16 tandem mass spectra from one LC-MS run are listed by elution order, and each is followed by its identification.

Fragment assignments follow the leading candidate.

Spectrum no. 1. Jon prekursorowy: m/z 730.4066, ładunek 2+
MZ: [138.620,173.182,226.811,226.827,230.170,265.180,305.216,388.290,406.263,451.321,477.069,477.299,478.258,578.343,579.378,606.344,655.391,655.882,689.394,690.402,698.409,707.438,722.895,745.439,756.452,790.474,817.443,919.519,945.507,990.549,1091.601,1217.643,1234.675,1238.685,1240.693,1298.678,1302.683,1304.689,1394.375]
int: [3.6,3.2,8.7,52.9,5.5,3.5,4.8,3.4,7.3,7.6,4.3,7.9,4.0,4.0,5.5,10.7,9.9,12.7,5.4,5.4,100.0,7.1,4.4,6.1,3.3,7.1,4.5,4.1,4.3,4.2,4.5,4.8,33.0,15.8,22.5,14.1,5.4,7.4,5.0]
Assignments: 305.22 (whole tag), 406.26 (b1), 451.32 (y1), 477.30 (b2), 578.34 (a3), 579.38 (y2), 606.34 (b3), 698.41 (precursor-CH4SO^2), 707.44 (y3), 790.47 (y4-CH4SO), 817.44 (b5-CH4SO), 919.52 (y5-CH4SO), 990.55 (y6-CH4SO)
Proposed peptide: (tmtpro)-TAEM(ox)QQK(tmtpro) (0.90)
Elemental formula: C49[13C]14H108N12[15N]4O20S
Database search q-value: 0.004
Neutral mass: 1458.799 Da

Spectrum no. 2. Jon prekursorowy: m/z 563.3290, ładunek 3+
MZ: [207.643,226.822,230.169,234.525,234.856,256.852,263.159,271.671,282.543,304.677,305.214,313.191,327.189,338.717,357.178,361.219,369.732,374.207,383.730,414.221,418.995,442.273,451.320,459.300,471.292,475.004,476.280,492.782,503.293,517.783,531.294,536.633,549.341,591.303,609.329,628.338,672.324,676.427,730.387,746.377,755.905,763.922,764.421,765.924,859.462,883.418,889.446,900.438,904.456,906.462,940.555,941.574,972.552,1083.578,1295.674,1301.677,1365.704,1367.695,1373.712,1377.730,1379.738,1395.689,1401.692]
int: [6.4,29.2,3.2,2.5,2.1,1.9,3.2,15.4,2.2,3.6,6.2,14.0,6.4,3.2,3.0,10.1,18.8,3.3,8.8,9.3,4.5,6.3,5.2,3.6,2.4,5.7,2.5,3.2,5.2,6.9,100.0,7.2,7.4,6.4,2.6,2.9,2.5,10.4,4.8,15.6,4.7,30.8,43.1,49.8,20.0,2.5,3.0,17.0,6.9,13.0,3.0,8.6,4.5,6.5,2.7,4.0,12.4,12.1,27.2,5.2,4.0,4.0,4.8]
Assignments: 305.21 (whole tag), 338.72 (y4^2), 374.21 (b4^2), 414.22 (b5-NH3^2), 451.32 (y1), 471.29 (y7^2), 476.28 (b2), 549.34 (y8^2), 591.30 (b3), 676.43 (y4), 730.39 (b4-NH3), 941.57 (y7)
Proposed peptide: (tmtpro)-GNDRPPAPAGK(tmtpro) (0.90)
Elemental formula: C61[13C]14H124N18[15N]4O21
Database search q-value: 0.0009
Neutral mass: 1686.965 Da

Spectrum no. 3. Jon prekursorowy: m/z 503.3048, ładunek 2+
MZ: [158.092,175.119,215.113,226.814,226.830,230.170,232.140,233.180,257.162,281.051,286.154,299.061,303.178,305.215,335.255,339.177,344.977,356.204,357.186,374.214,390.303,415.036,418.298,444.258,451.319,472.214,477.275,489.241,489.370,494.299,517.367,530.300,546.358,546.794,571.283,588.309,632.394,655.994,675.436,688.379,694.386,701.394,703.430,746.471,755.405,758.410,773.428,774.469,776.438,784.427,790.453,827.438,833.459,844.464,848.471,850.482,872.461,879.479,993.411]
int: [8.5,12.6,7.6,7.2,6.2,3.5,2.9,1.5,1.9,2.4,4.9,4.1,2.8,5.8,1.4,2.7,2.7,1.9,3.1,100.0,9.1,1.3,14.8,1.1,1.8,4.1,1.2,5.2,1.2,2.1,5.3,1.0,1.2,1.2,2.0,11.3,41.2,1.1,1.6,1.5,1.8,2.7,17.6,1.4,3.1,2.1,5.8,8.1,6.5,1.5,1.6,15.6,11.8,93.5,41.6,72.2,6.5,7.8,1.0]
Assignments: 158.09 (y1-NH3), 175.12 (y1), 215.11 (y2-NH3), 232.14 (y2), 286.15 (y3-NH3), 303.18 (y3), 305.22 (whole tag), 356.20 (y4-H2O), 357.19 (y4-NH3), 374.21 (y4), 390.30 (a1), 418.30 (b1), 472.21 (y5-NH3), 489.24 (y5), 489.37 (a2), 494.30 (precursor-H2O^2), 517.37 (b2), 571.28 (y6-NH3), 588.31 (y6), 632.39 (b3), 675.44 (a4), 703.43 (b4), 746.47 (a5), 774.47 (b5)
Proposed peptide: (tmtpro)-IVDAAGR (0.99)
Elemental formula: C37[13C]7H77N11[15N]2O13
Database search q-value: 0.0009
Neutral mass: 1004.595 Da

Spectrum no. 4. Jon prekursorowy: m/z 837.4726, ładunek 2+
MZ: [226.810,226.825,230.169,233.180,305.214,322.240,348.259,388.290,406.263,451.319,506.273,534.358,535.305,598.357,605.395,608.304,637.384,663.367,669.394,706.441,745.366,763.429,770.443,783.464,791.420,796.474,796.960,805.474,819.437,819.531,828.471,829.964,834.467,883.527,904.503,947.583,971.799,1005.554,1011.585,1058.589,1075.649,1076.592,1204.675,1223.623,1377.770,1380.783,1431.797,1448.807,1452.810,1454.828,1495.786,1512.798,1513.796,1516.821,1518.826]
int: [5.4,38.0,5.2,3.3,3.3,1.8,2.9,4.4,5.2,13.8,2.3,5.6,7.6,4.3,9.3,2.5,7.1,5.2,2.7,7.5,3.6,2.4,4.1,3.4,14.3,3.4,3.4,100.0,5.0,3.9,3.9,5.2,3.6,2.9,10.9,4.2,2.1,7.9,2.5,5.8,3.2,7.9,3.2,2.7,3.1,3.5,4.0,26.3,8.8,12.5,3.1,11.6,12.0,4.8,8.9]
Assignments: 305.21 (whole tag), 406.26 (b1), 451.32 (y1), 534.36 (y2-CH4SO), 535.31 (b2), 598.36 (y2), 605.40 (y3-CH4SO), 663.37 (b3), 669.39 (y3), 706.44 (y4-CH4SO), 763.43 (a4), 770.44 (y4), 791.42 (b4), 805.47 (precursor-CH4SO^2), 819.53 (y5-CH4SO), 828.47 (precursor-H2O^2), 883.53 (y5), 904.50 (b5), 947.58 (y6-CH4SO), 1005.55 (b6), 1011.59 (y6), 1058.59 (b7-H2O), 1075.65 (y7-CH4SO), 1076.59 (b7), 1223.62 (b8)
Proposed peptide: (tmtpro)-TEQQLTAM(ox)K(tmtpro) (0.99)
Elemental formula: C59[13C]14H126N14[15N]4O23S
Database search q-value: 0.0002
Neutral mass: 1672.931 Da

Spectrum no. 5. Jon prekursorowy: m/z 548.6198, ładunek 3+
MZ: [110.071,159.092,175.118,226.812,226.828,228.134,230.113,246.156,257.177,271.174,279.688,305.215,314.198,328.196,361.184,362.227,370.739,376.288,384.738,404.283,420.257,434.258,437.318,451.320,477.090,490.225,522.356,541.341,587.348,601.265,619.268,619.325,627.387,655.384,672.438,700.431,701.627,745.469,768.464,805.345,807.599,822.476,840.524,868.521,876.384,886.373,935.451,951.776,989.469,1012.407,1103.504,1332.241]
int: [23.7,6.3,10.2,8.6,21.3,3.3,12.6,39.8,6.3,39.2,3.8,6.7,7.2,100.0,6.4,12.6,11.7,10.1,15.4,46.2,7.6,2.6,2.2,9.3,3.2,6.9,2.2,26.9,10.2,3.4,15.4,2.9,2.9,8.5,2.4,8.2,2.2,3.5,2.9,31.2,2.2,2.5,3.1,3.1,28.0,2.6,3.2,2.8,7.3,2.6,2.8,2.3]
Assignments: 110.07 (immonium H), 159.09 (immonium W), 175.12 (y1), 228.13 (int. NL), 246.16 (y2), 271.17 (b2^2), 305.22 (whole tag), 328.20 (b3^2), 361.18 (y3), 376.29 (a1), 384.74 (b4^2), 404.28 (b1), 420.26 (b5^2), 490.23 (y4), 541.34 (b2), 619.27 (y5), 627.39 (a3), 655.38 (b3), 768.46 (b4), 805.35 (y6), 822.48 (b5-NH3), 876.38 (y7), 989.47 (y8), 1103.50 (y9)
Proposed peptide: (tmtpro)-VHNLAWEEDAR (0.99)
Elemental formula: C66[13C]7H111N19[15N]2O22
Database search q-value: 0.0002
Neutral mass: 1642.838 Da

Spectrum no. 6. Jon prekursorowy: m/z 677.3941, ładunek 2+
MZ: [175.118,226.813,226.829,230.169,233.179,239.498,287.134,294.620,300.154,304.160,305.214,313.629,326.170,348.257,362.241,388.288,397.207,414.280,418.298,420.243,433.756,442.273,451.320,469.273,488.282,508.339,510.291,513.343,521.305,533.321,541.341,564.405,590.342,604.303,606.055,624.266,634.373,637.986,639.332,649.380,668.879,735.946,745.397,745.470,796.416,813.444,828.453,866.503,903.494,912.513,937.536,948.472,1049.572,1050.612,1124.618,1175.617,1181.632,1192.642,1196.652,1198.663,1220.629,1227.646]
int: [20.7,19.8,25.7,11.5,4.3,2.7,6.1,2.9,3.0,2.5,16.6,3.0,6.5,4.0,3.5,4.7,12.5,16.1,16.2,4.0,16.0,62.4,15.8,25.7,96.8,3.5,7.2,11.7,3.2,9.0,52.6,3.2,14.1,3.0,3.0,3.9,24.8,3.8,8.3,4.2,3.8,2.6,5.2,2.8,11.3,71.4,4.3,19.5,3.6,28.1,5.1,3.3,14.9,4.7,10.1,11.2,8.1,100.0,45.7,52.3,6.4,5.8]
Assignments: 175.12 (y1), 287.13 (y2-NH3), 300.15 (int. LDA), 304.16 (y2), 305.21 (whole tag), 326.17 (int. PLD), 397.21 (int. PLDA), 414.28 (a1), 433.76 (b5^2), 442.27 (b1), 469.27 (b6^2), 488.28 (y4), 510.29 (int. PLDAL), 513.34 (a2), 541.34 (b2), 590.34 (b8^2), 639.33 (int. PLDALE), 668.88 (precursor-NH3^2), 796.42 (y7-NH3), 813.44 (y7), 866.50 (b5), 912.51 (y8), 937.54 (b6)
Proposed peptide: (tmtpro)-HVPLDALER (0.99)
Elemental formula: C54[13C]7H101N15[15N]2O17
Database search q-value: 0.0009
Neutral mass: 1352.774 Da

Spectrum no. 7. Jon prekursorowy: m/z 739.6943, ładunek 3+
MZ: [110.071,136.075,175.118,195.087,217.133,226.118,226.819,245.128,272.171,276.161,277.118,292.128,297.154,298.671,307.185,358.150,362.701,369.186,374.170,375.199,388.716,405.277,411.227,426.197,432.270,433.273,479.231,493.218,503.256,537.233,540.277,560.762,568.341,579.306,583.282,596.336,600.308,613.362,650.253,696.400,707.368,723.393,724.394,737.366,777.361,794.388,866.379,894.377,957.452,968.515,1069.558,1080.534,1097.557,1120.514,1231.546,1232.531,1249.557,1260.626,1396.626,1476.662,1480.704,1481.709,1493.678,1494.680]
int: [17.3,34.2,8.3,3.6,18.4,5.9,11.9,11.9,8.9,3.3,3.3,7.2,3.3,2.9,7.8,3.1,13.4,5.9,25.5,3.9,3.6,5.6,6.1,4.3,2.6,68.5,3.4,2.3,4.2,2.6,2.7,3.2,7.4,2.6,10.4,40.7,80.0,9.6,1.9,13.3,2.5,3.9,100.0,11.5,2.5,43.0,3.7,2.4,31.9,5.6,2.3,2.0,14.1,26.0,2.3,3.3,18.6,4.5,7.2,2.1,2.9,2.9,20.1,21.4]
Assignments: 110.07 (immonium H), 136.08 (immonium Y), 175.12 (y1), 195.09 (int. GH), 217.13 (int. PF-CO), 226.12 (int. QP), 245.13 (int. PF), 277.12 (int. FE), 292.13 (int. YQ), 297.15 (int. PQA), 358.15 (int. YGH), 369.19 (y6^2), 374.17 (int. PFE), 375.20 (y3), 405.28 (a1), 426.20 (int. PQAE), 433.27 (b1), 479.23 (y8^2), 503.26 (y4), 537.23 (int. PFEY), 560.76 (y9^2), 568.34 (a2), 579.31 (b2-NH3), 583.28 (y5-NH3), 596.34 (b2), 600.31 (y5), 696.40 (a3), 707.37 (b3-NH3), 724.39 (b3), 737.37 (y6), 777.36 (y7-NH3), 794.39 (y7), 957.45 (y8), 968.52 (b5), 1069.56 (a6), 1080.53 (b6-NH3), 1097.56 (b6), 1120.51 (y9), 1231.55 (y10-H2O), 1232.53 (y10-NH3), 1249.56 (y10), 1260.63 (b7), 1396.63 (y11), 1476.66 (y12-NH3), 1480.70 (b9), 1481.71 (b9 13C), 1493.68 (y12), 1494.68 (y12 13C)
Proposed peptide: (tmtpro)-QYQPFEYYGHPQAER (0.99)
Elemental formula: C96[13C]7H142N24[15N]2O29
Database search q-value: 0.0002
Neutral mass: 2216.061 Da

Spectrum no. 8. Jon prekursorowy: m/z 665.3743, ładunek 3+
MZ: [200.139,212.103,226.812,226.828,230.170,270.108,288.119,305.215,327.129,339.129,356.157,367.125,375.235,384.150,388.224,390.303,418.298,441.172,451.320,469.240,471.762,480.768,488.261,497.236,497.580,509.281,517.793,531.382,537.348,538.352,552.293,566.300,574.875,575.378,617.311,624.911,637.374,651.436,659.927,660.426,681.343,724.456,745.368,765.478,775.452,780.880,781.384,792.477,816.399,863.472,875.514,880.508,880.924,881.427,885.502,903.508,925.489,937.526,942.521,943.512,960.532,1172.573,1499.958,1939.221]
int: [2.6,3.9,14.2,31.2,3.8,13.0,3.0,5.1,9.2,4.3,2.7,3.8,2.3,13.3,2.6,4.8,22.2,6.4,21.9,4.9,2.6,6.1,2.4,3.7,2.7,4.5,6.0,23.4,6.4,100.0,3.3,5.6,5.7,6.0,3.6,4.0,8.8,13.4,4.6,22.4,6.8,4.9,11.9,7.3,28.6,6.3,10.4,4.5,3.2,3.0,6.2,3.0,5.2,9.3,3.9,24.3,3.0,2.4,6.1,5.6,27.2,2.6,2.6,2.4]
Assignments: 212.10 (int. GPG), 270.11 (int. PGD), 305.22 (whole tag), 327.13 (int. GPGD), 384.15 (int. PGDN), 390.30 (a1), 418.30 (b1), 451.32 (y1), 497.24 (int. PGDNI), 509.28 (y7-NH3^2), 517.79 (y7^2), 531.38 (b2), 538.35 (y2), 651.44 (y3), 660.43 (b3), 765.48 (y4), 775.45 (b4), 863.47 (y5-NH3), 875.51 (a5), 880.51 (y5), 885.50 (b5-H2O), 903.51 (b5), 937.53 (y6), 942.52 (b6-H2O), 943.51 (b6-NH3), 960.53 (b6)
Proposed peptide: (tmtpro)-LLEDQGPGDNISK(tmtpro) (0.99)
Elemental formula: C74[13C]14H146N18[15N]4O29
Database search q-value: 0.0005
Neutral mass: 1993.101 Da

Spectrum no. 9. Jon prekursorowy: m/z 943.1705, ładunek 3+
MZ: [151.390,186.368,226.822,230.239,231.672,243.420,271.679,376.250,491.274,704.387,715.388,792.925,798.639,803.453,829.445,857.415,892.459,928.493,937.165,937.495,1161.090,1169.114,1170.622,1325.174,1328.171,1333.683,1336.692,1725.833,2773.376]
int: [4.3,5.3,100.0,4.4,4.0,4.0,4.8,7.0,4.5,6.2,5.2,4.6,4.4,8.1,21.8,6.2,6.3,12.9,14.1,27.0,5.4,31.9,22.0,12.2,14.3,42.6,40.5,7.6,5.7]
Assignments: 376.25 (b1), 491.27 (b2), 704.39 (b4), 715.39 (b11^2), 803.45 (b5), 829.45 (b13^2), 857.42 (y8), 937.17 (precursor-H2O^3), 937.50 (precursor-NH3^3), 1169.11 (b20^2), 1170.62 (y11)
Proposed peptide: (tmtpro)-ADNVVLENGGRLDVLTGHTATNTR (0.90)
Elemental formula: C112[13C]7H200N36[15N]2O41
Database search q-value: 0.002
Neutral mass: 2826.490 Da

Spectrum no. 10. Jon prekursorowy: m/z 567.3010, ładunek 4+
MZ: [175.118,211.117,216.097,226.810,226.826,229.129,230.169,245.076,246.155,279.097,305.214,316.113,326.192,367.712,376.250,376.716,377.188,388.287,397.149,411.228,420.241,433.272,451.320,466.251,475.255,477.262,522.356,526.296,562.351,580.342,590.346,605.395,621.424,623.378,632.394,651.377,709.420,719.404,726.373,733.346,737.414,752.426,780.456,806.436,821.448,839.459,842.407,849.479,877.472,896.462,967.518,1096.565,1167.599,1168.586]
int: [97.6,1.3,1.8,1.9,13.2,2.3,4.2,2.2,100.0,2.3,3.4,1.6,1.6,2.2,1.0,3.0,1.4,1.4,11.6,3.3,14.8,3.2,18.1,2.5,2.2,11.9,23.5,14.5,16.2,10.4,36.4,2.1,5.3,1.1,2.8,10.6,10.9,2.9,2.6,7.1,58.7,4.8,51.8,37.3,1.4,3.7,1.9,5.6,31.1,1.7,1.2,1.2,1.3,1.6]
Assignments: 305.21 (whole tag), 376.25 (b1), 433.27 (b2), 451.32 (y1), 522.36 (y2), 580.34 (b3), 621.42 (y3), 651.38 (b4), 752.43 (b5), 821.45 (b6-H2O), 839.46 (b6), 967.52 (b7), 1096.57 (b8), 1167.60 (b9)
Proposed peptide: (tmtpro)-AGFATSQEAYDEAVAK(tmtpro) (0.90)
Elemental formula: C88[13C]14H158N20[15N]4O33
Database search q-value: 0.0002
Neutral mass: 2265.175 Da

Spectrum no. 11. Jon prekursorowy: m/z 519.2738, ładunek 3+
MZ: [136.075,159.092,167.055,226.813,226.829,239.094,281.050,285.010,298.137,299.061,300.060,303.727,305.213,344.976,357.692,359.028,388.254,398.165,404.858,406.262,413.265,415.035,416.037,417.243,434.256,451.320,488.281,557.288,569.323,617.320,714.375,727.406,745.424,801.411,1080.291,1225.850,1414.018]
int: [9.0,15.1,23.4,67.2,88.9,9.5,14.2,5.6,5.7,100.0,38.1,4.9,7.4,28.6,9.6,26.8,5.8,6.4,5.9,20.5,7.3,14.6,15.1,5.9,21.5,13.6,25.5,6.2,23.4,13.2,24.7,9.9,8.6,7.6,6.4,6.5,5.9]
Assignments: 136.08 (immonium Y), 159.09 (immonium W), 298.14 (int. PEA), 305.21 (whole tag), 357.69 (y6^2), 406.26 (b1), 417.24 (y3), 488.28 (y4), 569.32 (b2), 617.32 (y5), 714.38 (y6), 727.41 (a3), 801.41 (y7)
Proposed peptide: (tmtpro)-TYWSPEAIER (0.99)
Elemental formula: C65[13C]7H107N15[15N]2O21
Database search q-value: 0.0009
Neutral mass: 1554.800 Da

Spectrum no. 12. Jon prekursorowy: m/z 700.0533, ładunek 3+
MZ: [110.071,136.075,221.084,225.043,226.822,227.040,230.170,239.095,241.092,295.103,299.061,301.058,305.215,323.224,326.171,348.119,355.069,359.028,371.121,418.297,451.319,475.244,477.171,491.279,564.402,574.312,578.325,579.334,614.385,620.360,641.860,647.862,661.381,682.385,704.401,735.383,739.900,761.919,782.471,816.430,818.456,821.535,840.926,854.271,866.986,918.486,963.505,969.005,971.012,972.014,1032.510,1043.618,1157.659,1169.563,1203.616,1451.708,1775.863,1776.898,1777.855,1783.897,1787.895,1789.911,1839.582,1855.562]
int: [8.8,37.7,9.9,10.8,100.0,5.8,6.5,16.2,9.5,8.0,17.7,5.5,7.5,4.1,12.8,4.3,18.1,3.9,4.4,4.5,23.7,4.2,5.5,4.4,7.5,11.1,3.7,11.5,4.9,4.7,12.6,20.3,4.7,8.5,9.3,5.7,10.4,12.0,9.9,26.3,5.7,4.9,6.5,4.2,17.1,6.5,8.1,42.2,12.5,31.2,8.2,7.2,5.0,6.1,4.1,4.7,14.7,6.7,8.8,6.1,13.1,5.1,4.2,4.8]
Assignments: 305.22 (whole tag), 418.30 (b1), 475.24 (y3), 574.31 (y4), 620.36 (b3), 641.86 (b6^2), 682.39 (y8^2), 735.38 (b4), 739.90 (y9^2), 816.43 (y6), 840.93 (y11^2)
Proposed peptide: (tmtpro)-ISDDK(tmtpro)DLEVWNR (0.90)
Elemental formula: C80[13C]14H150N20[15N]4O29
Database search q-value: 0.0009
Neutral mass: 2097.138 Da

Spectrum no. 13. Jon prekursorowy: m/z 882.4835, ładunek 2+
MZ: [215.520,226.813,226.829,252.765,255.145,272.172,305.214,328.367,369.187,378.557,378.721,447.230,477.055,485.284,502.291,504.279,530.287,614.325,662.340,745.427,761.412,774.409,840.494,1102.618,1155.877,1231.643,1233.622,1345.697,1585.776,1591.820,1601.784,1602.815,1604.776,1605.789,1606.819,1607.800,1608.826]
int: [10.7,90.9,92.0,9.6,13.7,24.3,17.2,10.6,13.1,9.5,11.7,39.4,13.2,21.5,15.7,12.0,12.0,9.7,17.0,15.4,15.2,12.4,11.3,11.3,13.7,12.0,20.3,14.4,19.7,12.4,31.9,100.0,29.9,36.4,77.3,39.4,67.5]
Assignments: 255.15 (y2-NH3), 272.17 (y2), 305.21 (whole tag), 369.19 (y3-NH3), 485.28 (y4), 502.29 (y8^2), 614.33 (y5), 662.34 (b3), 761.41 (b4), 840.49 (y7), 1102.62 (y9), 1345.70 (y11)
Proposed peptide: (tmtpro)-NNEVYLIEVNPR (0.99)
Elemental formula: C72[13C]7H127N19[15N]2O24
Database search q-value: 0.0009
Neutral mass: 1762.952 Da

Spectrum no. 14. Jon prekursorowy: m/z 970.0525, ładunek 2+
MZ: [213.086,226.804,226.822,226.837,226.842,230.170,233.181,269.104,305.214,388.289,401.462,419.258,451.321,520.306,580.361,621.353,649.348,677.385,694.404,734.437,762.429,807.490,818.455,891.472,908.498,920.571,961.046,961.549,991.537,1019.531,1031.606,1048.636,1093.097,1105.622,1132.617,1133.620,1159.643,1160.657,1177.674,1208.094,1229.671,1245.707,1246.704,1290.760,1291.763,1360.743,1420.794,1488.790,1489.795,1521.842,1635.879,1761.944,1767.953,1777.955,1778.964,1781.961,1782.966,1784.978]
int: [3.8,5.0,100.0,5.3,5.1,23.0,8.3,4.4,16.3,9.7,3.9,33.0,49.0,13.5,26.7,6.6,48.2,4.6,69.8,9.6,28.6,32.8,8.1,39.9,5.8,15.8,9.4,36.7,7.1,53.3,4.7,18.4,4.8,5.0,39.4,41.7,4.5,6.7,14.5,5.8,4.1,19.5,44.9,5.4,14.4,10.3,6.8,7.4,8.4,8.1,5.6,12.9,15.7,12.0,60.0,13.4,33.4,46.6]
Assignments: 305.21 (whole tag), 419.26 (b1), 451.32 (y1), 520.31 (b2), 580.36 (y2), 621.35 (a3), 649.35 (b3), 677.39 (y3-NH3), 694.40 (y3), 734.44 (a4), 762.43 (b4), 807.49 (y4), 891.47 (b5), 920.57 (y5), 961.05 (precursor-H2O^2), 961.55 (precursor-NH3^2), 991.54 (a6), 1019.53 (b6), 1031.61 (y6-NH3), 1048.64 (y6), 1132.62 (b7), 1133.62 (b7 13C), 1160.66 (y7-NH3), 1177.67 (y7), 1245.71 (b8), 1290.76 (y8), 1488.79 (b10), 1489.80 (b10 13C)
Proposed peptide: (tmtpro)-NTELEQLINEK(tmtpro) (0.99)
Elemental formula: C72[13C]14H145N17[15N]4O28
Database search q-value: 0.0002
Neutral mass: 1938.090 Da

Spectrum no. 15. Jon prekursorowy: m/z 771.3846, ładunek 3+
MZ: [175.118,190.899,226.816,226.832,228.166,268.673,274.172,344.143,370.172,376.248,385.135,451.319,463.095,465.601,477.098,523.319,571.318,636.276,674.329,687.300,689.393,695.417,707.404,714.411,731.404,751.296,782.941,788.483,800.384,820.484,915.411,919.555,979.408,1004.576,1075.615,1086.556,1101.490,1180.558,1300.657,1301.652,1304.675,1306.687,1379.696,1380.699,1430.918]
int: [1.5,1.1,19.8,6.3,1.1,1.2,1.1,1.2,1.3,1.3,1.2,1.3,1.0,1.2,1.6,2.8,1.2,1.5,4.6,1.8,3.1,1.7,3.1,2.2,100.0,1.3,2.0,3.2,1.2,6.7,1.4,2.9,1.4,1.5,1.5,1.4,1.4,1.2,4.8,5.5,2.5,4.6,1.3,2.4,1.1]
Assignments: 175.12 (y1), 523.32 (b2), 636.28 (y5), 687.30 (y6-CH4SO), 689.39 (b4-H2O), 707.40 (b4), 751.30 (y6), 800.38 (y7-CH4SO), 820.48 (b5), 915.41 (y8-CH4SO), 919.56 (b6), 979.41 (y8)
Proposed peptide: (tmtpro)-FAPSLVVEDADIDEGM(ox)QR (0.90)
Elemental formula: C93[13C]7H159N23[15N]2O35S
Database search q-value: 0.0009
Neutral mass: 2311.132 Da

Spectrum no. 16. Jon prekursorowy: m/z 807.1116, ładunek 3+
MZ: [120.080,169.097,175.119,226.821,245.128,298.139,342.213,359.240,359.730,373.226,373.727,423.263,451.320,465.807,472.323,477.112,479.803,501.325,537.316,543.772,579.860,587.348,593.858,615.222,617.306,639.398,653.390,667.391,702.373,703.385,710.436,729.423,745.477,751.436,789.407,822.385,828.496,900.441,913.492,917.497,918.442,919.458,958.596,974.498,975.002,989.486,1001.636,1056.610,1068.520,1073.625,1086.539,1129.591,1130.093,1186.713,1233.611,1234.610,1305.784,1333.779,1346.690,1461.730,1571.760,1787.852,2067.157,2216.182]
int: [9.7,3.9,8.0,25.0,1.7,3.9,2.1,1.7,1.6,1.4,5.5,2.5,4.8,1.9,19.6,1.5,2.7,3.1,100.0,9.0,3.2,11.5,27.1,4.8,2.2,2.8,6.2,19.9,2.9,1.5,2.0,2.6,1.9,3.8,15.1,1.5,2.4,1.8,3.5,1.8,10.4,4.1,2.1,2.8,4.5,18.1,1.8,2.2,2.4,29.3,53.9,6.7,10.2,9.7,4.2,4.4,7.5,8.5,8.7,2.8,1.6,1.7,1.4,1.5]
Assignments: 120.08 (immonium F), 169.10 (int. PA), 175.12 (y1), 245.13 (int. FP), 298.14 (int. PAE), 342.21 (y3-NH3), 359.24 (y3), 373.73 (b4^2), 423.26 (b5^2), 472.32 (y4), 479.80 (b6^2), 537.32 (b7^2), 543.77 (y10^2), 587.35 (y5), 593.86 (b8^2), 615.22 (int. PAESDD), 617.31 (y11^2), 667.39 (b9^2), 702.37 (y6), 729.42 (b4-NH3), 751.44 (b11^2), 789.41 (y7), 900.44 (y8-H2O), 918.44 (y8), 958.60 (b6), 974.50 (b15^2), 975.00 (b15^2 13C), 989.49 (y9), 1068.52 (y10-H2O), 1073.63 (b7), 1086.54 (y10), 1186.71 (b8), 1233.61 (y11), 1234.61 (y11 13C), 1305.78 (a9), 1333.78 (b9), 1346.69 (y12), 1461.73 (y13)
Proposed peptide: (tmtpro)-VRGEVIDIFPAESDDIALR (0.99)
Elemental formula: C101[13C]7H176N26[15N]2O34
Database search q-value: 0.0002
Neutral mass: 2418.313 Da

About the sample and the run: Cleaved with trypsin. Instrument = Orbitrap Fusion Lumos.